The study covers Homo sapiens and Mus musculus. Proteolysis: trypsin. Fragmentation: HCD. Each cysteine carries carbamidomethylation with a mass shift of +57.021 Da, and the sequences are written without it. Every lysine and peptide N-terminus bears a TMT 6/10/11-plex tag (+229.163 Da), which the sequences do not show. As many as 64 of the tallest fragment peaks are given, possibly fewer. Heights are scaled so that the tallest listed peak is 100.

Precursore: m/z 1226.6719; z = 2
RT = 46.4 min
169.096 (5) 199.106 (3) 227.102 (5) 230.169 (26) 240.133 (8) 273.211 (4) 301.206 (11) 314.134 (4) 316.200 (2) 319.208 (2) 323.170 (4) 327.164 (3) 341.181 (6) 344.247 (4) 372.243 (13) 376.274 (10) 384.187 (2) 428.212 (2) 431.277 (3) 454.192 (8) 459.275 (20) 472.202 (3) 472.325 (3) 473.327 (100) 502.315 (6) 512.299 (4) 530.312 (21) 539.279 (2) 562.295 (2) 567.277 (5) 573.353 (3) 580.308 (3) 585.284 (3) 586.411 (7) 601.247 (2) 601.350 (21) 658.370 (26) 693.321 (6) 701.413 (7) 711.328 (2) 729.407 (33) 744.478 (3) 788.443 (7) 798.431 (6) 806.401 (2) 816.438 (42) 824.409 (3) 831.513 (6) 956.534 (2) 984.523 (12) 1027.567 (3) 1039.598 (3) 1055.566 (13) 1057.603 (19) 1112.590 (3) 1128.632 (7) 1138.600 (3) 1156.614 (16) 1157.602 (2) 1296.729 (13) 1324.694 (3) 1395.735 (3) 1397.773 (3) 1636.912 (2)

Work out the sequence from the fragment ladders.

With a charge of 2+, the precursor at m/z 1226.6719 amounts to 2451.329 Da as a neutral molecule.

y ladder, read from the C-terminal end, beginning with water plus a proton (19.018):
y1 376.274: +357.256 = K(+229.16)
y2 473.327: +97.053 = P
y3 586.411: +113.084 = L/I
y5 744.478: +158.067 = possibly A + S, or G + T (order not shown)
y6 831.513: +87.035 = S
y8 1057.603: +226.090 = possibly E + P (order not shown)
y9 1128.632: +71.029 = A
y11 1296.729: +168.097 = possibly A + P (order not shown)
y12 1397.773: +101.044 = T
y? 1636.912: +239.139 = unidentified residues
Delta (MH+ - last y): 815.42 = unidentified residues

Reading the b ions from the N-terminus, with a proton (1.007) as the start:
b1 301.206: +300.199 = A with the terminal +229.16
b2 372.243: +71.037 = A
b3 459.275: +87.032 = S
b4 530.312: +71.037 = A
b5 601.350: +71.038 = A
b6 658.370: +57.020 = G
b7 729.407: +71.037 = A
b8 816.438: +87.031 = S
b10 984.523: +168.085 = possibly A + P (order not shown)
b11 1055.566: +71.043 = A
b12 1156.614: +101.048 = T
b14 1324.694: +168.080 = possibly A + P (order not shown)
b15 1395.735: +71.041 = A

Together the steps give AASAAGAS<168.085>AT<168.080>A<226.090>S<158.067>LPK, with each open stretch written as its mass. Each L may be isoleucine.

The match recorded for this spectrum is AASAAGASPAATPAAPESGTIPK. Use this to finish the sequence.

Gap 168.085 -> PA (168.090)
Gap 168.080 -> PA (168.090)
Gap 226.090 -> PE (226.095)
Gap 158.067 -> GT (158.069)
Its calculated mass is 2451.337 Da, and the precursor gives 2451.329.

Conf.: high, 99%
Marked peaks: {"473.327": "y2", "816.438": "b8", "729.407": "b7", "230.169": "tag ion", "658.370": "b6", "530.312": "b4", "601.350": "b5", "459.275": "b3", "1057.603": "y8", "1156.614": "b12", "1055.566": "b11", "1296.729": "y11", "372.243": "b2", "984.523": "b10", "301.206": "b1", "376.274": "y1", "240.133": "internal PAA", "701.413": "a7", "586.411": "y3", "788.443": "a8", "1128.632": "y9", "798.431": "b8-H2O", "341.181": "internal PAAT", "502.315": "a4", "831.513": "y6", "169.096": "internal PA", "227.102": "internal PE", "344.247": "a2", "273.211": "a1", "512.299": "b4-H2O", "314.134": "internal PES", "1324.694": "b14", "1395.735": "b15", "744.478": "y5", "199.106": "internal TP", "1138.600": "b12-H2O", "472.202": "internal PESGT", "573.353": "a5", "1039.598": "y8-H2O", "431.277": "a3", "585.284": "internal PESGTI", "1027.567": "a11", "327.164": "internal ASPA", "1397.773": "y12", "956.534": "a10", "1636.912": "y15"}